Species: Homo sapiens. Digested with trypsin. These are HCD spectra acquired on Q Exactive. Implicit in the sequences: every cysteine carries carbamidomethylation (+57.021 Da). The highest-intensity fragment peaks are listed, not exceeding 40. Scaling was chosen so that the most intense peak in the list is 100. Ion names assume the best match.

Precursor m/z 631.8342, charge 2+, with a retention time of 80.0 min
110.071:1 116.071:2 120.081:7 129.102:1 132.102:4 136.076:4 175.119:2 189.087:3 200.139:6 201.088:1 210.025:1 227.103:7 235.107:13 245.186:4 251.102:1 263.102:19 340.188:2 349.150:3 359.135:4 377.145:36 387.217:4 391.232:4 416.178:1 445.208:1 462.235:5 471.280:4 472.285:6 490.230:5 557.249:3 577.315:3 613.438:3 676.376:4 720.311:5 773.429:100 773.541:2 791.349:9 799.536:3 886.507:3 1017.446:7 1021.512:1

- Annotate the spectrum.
  120.081 (imm F); 175.119 (y1); 235.107 (a2); 263.102 (b2); 349.150 (a3); 359.135 (b3-18); 377.145 (b3); 387.217 (y7^2); 462.235 (a4); 472.285 (y4); 490.230 (b4); 676.376 (y6); 773.429 (y7); 886.507 (y8)

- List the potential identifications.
  DFNIPGFPTVR
Probability correct: 99%